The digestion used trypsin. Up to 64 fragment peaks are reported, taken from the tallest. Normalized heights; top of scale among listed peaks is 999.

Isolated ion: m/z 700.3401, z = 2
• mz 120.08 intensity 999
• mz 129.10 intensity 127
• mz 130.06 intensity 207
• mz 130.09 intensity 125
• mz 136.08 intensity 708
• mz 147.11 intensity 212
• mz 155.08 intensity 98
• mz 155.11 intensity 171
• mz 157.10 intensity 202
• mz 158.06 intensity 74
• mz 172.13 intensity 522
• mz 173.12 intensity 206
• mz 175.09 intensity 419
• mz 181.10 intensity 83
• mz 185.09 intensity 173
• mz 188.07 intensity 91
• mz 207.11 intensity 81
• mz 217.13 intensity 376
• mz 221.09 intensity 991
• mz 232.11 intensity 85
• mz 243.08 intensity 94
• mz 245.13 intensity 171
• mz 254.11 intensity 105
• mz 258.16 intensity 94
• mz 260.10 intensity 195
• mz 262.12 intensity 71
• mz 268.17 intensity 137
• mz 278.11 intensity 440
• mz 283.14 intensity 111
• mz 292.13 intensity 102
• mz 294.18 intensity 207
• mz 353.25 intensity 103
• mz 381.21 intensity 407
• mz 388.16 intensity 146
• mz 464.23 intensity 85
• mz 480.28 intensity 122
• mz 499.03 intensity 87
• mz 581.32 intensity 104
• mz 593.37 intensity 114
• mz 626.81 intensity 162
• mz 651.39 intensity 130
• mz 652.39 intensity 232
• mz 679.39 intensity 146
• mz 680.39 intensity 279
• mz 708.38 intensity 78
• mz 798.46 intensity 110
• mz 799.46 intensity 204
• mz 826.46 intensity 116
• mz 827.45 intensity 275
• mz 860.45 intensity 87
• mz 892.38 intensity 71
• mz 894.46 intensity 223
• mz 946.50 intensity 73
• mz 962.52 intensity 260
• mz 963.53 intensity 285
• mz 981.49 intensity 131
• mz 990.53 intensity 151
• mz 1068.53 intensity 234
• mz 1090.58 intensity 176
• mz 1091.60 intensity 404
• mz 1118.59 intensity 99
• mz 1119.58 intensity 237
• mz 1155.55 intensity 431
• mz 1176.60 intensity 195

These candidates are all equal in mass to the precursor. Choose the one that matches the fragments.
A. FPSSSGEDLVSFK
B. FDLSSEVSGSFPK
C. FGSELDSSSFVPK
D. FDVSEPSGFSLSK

The peptide is FPSSSGEDLVSFK (A). How many b and y ions does each candidate match? 12 for A, 2 for B, 3 for C and 3 for D.

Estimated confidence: very strong
Peak identities:
ion	m/z
imm. F	120.08
y1-18	129.10
y1-17	130.09
y1	147.11
a2	217.13
b2	245.13
y2	294.18
y3	381.21
y4	480.28
y5	593.37
y12^2+	626.81
y6	708.38
y8	894.46
y9	981.49
y10	1068.53
y11	1155.55